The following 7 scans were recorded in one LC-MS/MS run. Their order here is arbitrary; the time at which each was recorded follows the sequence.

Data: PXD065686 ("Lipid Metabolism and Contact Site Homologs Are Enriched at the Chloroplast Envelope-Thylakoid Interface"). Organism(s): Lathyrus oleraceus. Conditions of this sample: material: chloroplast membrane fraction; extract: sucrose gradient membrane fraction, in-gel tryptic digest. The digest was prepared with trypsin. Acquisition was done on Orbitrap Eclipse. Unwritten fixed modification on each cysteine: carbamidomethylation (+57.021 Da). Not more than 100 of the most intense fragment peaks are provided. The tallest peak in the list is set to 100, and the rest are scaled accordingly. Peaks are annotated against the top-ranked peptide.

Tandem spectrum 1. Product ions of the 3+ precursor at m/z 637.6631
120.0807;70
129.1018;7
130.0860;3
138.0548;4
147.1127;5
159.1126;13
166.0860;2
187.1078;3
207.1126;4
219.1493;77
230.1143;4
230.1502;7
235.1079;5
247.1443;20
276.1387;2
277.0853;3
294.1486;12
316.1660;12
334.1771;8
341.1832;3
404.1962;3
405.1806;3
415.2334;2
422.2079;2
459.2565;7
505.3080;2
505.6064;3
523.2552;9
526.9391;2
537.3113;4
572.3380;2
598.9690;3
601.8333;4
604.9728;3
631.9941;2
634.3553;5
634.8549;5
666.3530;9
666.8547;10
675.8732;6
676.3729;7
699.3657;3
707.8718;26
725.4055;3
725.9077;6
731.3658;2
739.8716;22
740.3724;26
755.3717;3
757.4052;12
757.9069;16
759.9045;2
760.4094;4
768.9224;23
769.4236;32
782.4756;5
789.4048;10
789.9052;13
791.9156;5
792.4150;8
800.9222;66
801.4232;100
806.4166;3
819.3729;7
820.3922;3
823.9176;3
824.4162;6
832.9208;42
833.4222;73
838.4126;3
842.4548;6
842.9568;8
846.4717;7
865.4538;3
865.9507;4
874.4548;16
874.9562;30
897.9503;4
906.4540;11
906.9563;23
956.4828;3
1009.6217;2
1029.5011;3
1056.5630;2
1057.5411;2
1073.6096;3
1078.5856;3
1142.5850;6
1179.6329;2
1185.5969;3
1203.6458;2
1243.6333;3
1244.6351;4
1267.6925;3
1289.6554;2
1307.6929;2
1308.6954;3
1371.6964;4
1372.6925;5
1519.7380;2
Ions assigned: [(147.1127, "y1 +K"), (294.1486, "y2 +M[Oxidation]"), (422.2079, "y3 +Q"), (523.2552, "y4 +T"), (846.4717, "y7 +PLL"), (1073.6096, "y9 +AR"), (537.3113, "y9(2+)"), (601.8333, "y10(2+) +E"), (666.3530, "y11(2+) +E"), (739.8716, "y12(2+) +M[Oxidation]"), (789.4048, "y13(2+) +V"), (832.9208, "y14(2+) +S"), (906.4540, "y15(2+) +F"), (247.1443, "b2 +VF"), (334.1771, "b3 +S"), (129.1018, "y1-H2O"), (130.0860, "y1-NH3"), (230.1502, "y2-CH4SO"), (276.1387, "y2-H2O"), (404.1962, "y3-H2O"), (405.1806, "y3-NH3"), (459.2565, "y4-CH4SO"), (572.3380, "y5-CH4SO"), (782.4756, "y7-CH4SO"), (1009.6217, "y9-CH4SO"), (505.3080, "y9-CH4SO(2+)"), (634.3553, "y11-CH4SO(2+)"), (707.8718, "y12-CH4SO(2+)"), (757.4052, "y13-CH4SO(2+)"), (800.9222, "y14-CH4SO(2+)"), (823.9176, "y14-H2O(2+)"), (824.4162, "y14-NH3(2+)"), (874.4548, "y15-CH4SO(2+)"), (897.9503, "y15-NH3(2+)"), (316.1660, "b3-H2O"), (415.2334, "b4-H2O"), (1371.6964, "b12-NH3"), (219.1493, "a2"), (120.0807, "immonium F"), (634.8549, "y11-CH4SO(2+) M+1"), (666.8547, "y11(2+) M+1"), (740.3724, "y12(2+) M+1"), (757.9069, "y13-CH4SO(2+) M+1"), (789.9052, "y13(2+) M+1"), (801.4232, "y14-CH4SO(2+) M+1"), (833.4222, "y14(2+) M+1"), (874.9562, "y15-CH4SO(2+) M+1"), (906.9563, "y15(2+) M+1"), (1372.6925, "b12-NH3 M+1")]
Putative peptide: VFSVM[Oxidation]EEARPLLTQM[Oxidation]K
Match confidence: 0.99
Elution time: 62.7 minutes

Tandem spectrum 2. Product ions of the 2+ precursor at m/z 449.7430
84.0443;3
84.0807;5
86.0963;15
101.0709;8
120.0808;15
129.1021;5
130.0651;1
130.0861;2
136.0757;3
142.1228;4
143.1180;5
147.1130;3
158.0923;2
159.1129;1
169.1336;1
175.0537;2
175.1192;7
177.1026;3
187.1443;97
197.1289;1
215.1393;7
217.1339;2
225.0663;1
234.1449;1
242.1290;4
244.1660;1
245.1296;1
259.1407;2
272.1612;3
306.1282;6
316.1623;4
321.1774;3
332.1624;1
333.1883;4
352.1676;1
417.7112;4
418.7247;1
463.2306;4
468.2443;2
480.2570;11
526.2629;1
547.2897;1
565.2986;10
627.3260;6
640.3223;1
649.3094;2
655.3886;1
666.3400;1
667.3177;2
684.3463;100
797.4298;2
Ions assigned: [(175.1192, "y1 +R"), (333.1883, "y3 +GT"), (480.2570, "y4 +F"), (627.3260, "y5 +F"), (684.3463, "y6 +G"), (797.4298, "y7 +I"), (215.1393, "b2 +TI"), (272.1612, "b3 +G"), (158.0923, "y1-NH3"), (259.1407, "y2-NH3"), (316.1623, "y3-NH3"), (463.2306, "y4-NH3"), (666.3400, "y6-H2O"), (667.3177, "y6-NH3"), (197.1289, "b2-H2O"), (187.1443, "a2"), (244.1660, "a3"), (352.1676, "internal GFF"), (86.0963, "immonium L/I"), (120.0808, "immonium F")]
Putative peptide: TIGFFGTR
Match confidence: 0.99
Elution time: 58.0 minutes

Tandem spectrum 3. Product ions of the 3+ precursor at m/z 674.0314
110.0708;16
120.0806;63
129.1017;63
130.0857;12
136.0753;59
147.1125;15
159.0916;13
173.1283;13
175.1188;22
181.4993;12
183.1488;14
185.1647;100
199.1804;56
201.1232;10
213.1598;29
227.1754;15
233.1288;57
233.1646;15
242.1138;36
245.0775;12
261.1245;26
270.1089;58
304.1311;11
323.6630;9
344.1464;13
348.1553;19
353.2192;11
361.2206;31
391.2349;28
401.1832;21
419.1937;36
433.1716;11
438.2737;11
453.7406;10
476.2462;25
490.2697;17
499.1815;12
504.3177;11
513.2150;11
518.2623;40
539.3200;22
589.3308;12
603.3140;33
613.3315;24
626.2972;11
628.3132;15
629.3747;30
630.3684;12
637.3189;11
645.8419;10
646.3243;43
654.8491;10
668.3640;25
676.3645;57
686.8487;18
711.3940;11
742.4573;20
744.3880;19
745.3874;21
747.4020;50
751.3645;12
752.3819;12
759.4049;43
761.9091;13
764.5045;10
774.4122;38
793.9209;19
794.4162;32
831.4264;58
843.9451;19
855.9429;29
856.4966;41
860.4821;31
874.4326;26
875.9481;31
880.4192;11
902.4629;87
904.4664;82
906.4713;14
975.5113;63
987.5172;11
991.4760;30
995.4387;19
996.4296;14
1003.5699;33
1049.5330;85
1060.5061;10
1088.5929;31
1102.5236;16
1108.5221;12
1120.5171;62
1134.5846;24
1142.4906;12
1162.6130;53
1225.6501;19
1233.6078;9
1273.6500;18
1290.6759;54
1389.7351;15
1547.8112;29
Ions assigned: [(147.1125, "y1 +K"), (438.2737, "y3 +YK"), (539.3200, "y4 +T"), (668.3640, "y5 +E"), (831.4264, "y6 +Y"), (902.4629, "y7 +A"), (1049.5330, "y8 +F"), (1162.6130, "y9 +L"), (1290.6759, "y10 +Q"), (645.8419, "y10(2+)"), (1389.7351, "y11 +V"), (1547.8112, "y13 +SA"), (774.4122, "y13(2+)"), (855.9429, "y14(2+) +Y"), (904.4664, "y15(2+) +P"), (603.3140, "y15(3+)"), (213.1598, "b2 +VI"), (129.1017, "y1-H2O"), (130.0857, "y1-NH3"), (1273.6500, "y10-NH3"), (613.3315, "b6-H2O"), (185.1647, "a2"), (348.1553, "internal PYS"), (419.1937, "internal PYSA"), (518.2623, "internal PYSAV"), (646.3243, "internal PYSAVQ"), (120.0806, "immonium F"), (136.0753, "immonium Y")]
Putative peptide: VIPYSAVQLFAYETYKK
Match confidence: 0.99
Elution time: 88.8 minutes

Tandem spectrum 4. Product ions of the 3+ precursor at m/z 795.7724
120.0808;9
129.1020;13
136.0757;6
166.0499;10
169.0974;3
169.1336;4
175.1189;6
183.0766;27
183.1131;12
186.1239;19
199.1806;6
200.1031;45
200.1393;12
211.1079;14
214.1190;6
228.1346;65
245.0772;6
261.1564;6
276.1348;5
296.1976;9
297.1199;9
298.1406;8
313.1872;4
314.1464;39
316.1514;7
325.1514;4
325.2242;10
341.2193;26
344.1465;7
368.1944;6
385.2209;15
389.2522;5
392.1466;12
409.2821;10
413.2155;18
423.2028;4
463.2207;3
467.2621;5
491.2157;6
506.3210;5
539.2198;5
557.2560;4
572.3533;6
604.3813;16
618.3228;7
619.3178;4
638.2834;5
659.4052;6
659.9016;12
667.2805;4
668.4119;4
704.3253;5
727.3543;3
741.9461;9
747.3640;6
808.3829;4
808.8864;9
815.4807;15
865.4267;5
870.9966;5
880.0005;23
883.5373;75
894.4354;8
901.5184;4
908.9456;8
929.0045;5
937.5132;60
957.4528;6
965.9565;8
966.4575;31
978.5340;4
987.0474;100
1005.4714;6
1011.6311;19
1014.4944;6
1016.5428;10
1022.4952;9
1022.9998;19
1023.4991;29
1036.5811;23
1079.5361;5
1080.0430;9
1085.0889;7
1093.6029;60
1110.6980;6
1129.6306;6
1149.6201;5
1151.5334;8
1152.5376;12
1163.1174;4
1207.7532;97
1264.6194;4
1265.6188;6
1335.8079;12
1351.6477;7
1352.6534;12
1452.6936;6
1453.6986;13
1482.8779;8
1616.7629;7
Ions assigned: [(175.1189, "y1 +R"), (572.3533, "y5"), (883.5373, "y8 +PTL"), (1011.6311, "y9 +K"), (506.3210, "y9(2+)"), (1110.6980, "y10 +V"), (1207.7532, "y11 +P"), (604.3813, "y11(2+)"), (1335.8079, "y12 +Q"), (668.4119, "y12(2+)"), (1482.8779, "y13 +F"), (741.9461, "y13(2+)"), (815.4807, "y14(2+) +F"), (880.0005, "y15(2+) +E"), (937.5132, "y16(2+) +D"), (987.0474, "y17(2+) +V"), (1036.5811, "y18(2+) +V"), (1093.6029, "y19(2+) +N"), (200.1031, "b2 +AQ"), (314.1464, "b3 +N"), (413.2155, "b4 +V"), (659.4052, "y12-H2O(2+)"), (659.9016, "y12-NH3(2+)"), (870.9966, "y15-H2O(2+)"), (929.0045, "y16-NH3(2+)"), (978.5340, "y17-NH3(2+)"), (1085.0889, "y19-NH3(2+)"), (183.0766, "b2-NH3"), (297.1199, "b3-NH3"), (385.2209, "a4"), (186.1239, "internal NV-CO"), (214.1190, "internal NV"), (245.0772, "internal DE"), (276.1348, "internal FQ"), (313.1872, "internal NVV"), (325.2242, "internal PVK"), (341.2193, "internal QIV"), (344.1465, "internal VDE"), (392.1466, "internal DEF"), (423.2028, "internal FFQ"), (491.2157, "internal VDEF"), (120.0808, "immonium F")]
Putative peptide: AQNVVDEFFQPVKPTLGQIVR
Match confidence: 0.99
Another precursor seems to contribute: EYGLIDGIIM[Oxidation]NPLK (2+), giving b4 463.2207, y8 901.5184, y9 1016.5428, y10 1129.6306
Elution time: 96.6 minutes

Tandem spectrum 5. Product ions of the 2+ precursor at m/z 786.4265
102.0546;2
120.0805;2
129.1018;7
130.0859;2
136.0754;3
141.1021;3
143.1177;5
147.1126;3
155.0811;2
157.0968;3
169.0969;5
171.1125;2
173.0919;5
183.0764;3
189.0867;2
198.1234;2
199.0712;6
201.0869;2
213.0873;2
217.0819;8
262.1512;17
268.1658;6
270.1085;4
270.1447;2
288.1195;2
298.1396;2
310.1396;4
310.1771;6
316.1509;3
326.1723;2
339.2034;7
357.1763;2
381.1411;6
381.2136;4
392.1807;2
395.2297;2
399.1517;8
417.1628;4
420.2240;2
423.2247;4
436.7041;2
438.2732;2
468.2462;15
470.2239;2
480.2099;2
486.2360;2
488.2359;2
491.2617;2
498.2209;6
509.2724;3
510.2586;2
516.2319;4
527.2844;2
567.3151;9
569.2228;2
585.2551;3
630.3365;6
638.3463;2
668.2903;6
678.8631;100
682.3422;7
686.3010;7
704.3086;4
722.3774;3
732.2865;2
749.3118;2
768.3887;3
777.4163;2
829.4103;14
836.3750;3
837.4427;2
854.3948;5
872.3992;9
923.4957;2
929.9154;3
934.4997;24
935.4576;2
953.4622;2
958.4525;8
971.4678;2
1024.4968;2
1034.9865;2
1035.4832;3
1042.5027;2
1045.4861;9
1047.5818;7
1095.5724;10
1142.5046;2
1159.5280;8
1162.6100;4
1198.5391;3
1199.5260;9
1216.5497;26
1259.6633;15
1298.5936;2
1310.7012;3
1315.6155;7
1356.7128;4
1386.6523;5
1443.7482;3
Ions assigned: [(262.1512, "y2 +SR"), (837.4427, "y7"), (934.4997, "y8 +P"), (1047.5818, "y9 +L"), (1162.6100, "y10 +D"), (1259.6633, "y11 +P"), (630.3365, "y11(2+)"), (1356.7128, "y12 +P"), (678.8631, "y12(2+)"), (1443.7482, "y13 +S"), (722.3774, "y13(2+)"), (638.3463, "b6"), (1310.7012, "b12"), (198.1234, "b2-H2O"), (777.4163, "precursor-H2O(2+)"), (298.1396, "internal LDS-H2O"), (310.1396, "internal PPD"), (316.1509, "internal LDS"), (326.1723, "internal PDL"), (423.2247, "internal PPDL"), (510.2586, "internal PDLPS"), (120.0805, "immonium F")]
Putative peptide: KSPPDLPSFLLDSR
Match confidence: 0.99
Another precursor seems to contribute: EASEVSTPAVAVGNSEFDVSAYK (3+), giving y1 147.1126, b2 201.0869, b3 288.1195, y2 310.1771, y3 381.2136, b4 417.1628, y4 468.2462, b5 516.2319, y5 567.3151, y6 682.3422, b7 704.3086, y7 829.4103, b9 872.3992, y8 958.4525, b10 971.4678, b11 1042.5027, y9 1045.4861, y10 1159.5280, y11 1216.5497, y12 1315.6155, y13 1386.6523
Elution time: 78.3 minutes

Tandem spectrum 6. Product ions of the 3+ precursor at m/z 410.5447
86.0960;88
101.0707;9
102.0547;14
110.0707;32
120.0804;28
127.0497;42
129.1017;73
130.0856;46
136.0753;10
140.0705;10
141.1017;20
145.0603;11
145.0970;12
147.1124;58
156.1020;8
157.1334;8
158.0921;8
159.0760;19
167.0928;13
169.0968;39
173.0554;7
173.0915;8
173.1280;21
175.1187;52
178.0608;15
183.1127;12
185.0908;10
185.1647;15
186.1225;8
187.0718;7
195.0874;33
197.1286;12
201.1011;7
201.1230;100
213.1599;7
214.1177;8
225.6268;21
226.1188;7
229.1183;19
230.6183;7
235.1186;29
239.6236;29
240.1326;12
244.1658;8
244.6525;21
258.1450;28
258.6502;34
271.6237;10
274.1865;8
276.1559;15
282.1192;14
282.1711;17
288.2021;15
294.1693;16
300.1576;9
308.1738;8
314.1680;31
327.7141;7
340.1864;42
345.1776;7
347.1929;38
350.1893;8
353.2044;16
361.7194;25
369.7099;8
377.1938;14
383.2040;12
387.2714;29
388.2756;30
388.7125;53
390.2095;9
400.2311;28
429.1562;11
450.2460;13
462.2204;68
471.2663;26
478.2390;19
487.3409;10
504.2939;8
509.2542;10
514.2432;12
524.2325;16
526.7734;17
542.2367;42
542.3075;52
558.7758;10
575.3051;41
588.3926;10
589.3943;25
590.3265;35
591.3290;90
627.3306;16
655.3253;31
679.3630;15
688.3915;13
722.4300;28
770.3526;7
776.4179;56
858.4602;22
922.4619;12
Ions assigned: [(147.1124, "y1 +K"), (276.1559, "y2 +E"), (347.1929, "y3 +A"), (462.2204, "y4 +D"), (575.3051, "y5 +L"), (688.3915, "y6 +I"), (922.4619, "y8 +SM[Oxidation]"), (558.7758, "y10(2+) +GH"), (308.1738, "b3 +IGH"), (542.2367, "b5 +SM[Oxidation]"), (271.6237, "b5(2+)"), (655.3253, "b6 +I"), (129.1017, "y1-H2O"), (130.0856, "y1-NH3"), (258.1450, "y2-H2O"), (858.4602, "y8-CH4SO"), (526.7734, "y10-CH4SO(2+)"), (377.1938, "b4-H2O"), (478.2390, "b5-CH4SO"), (524.2325, "b5-H2O"), (591.3290, "b6-CH4SO"), (514.2432, "a5"), (627.3306, "a6"), (282.1192, "internal GHS"), (300.1576, "internal LDA"), (429.1562, "internal GHSM[Oxidation]"), (86.0960, "immonium L/I"), (102.0547, "immonium E"), (110.0707, "immonium H")]
Putative peptide: IGHSM[Oxidation]ILDAEK
Match confidence: 0.99
Another precursor seems to contribute: GDPAIPHAAPQR (3+), giving b2 173.0554, y1 175.1187, y3 400.2311, y4 471.2663, y5 542.3075, y6 679.3630, y7 776.4179
Elution time: 21.8 minutes

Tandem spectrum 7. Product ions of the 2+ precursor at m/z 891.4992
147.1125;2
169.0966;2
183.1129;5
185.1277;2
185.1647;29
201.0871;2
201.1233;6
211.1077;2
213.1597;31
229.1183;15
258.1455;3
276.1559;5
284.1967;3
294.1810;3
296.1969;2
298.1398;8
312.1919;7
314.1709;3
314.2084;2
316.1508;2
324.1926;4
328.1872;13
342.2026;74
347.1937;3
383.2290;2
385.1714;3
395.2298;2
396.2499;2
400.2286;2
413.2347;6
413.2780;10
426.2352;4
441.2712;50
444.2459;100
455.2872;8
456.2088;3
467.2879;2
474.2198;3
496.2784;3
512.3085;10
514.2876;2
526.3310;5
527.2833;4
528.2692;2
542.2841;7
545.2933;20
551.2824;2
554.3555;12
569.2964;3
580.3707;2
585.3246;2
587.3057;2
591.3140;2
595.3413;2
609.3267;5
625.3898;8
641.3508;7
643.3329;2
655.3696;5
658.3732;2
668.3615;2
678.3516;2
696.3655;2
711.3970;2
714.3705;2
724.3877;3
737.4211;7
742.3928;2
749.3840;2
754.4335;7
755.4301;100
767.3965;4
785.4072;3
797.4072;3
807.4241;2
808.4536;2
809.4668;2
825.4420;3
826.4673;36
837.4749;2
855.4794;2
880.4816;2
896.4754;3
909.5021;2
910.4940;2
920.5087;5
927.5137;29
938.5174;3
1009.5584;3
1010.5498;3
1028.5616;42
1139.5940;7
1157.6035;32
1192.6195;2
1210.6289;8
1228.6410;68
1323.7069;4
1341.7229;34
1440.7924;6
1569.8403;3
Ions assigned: [(147.1125, "y1 +K"), (276.1559, "y2 +E"), (347.1937, "y3 +A"), (444.2459, "y4 +P"), (545.2933, "y5 +T"), (658.3732, "y6 +L"), (755.4301, "y7 +P"), (826.4673, "y8 +A"), (927.5137, "y9 +T"), (1028.5616, "y10 +T"), (1157.6035, "y11 +E"), (1228.6410, "y12 +A"), (1341.7229, "y13 +I"), (1440.7924, "y14 +V"), (1569.8403, "y15 +E"), (213.1597, "b2 +IV"), (342.2026, "b3 +E"), (441.2712, "b4 +V"), (554.3555, "b5 +I"), (625.3898, "b6 +A"), (754.4335, "b7 +E"), (855.4794, "b8 +T"), (258.1455, "y2-H2O"), (426.2352, "y4-H2O"), (527.2833, "y5-H2O"), (528.2692, "y5-NH3"), (641.3508, "y6-NH3"), (737.4211, "y7-H2O"), (808.4536, "y8-H2O"), (909.5021, "y9-H2O"), (910.4940, "y9-NH3"), (1010.5498, "y10-H2O"), (1139.5940, "y11-H2O"), (1210.6289, "y12-H2O"), (1323.7069, "y13-H2O"), (324.1926, "b3-H2O"), (837.4749, "b8-H2O"), (938.5174, "b9-H2O"), (1009.5584, "b10-H2O"), (185.1647, "a2"), (314.2084, "a3"), (413.2780, "a4"), (169.0966, "internal AP"), (185.1277, "internal IA"), (201.0871, "internal AE"), (201.1233, "internal VE-CO"), (211.1077, "internal VE-H2O"), (229.1183, "internal VE"), (284.1967, "internal VIA"), (294.1810, "internal PLT-H2O"), (298.1398, "internal PAE"), (312.1919, "internal PLT"), (314.1709, "internal IAE"), (328.1872, "internal VEV"), (383.2290, "internal TAPL"), (609.3267, "internal PLTPAE")]
Putative peptide: IVEVIAETTAPLTPAEK
Match confidence: 0.99
Elution time: 76.1 minutes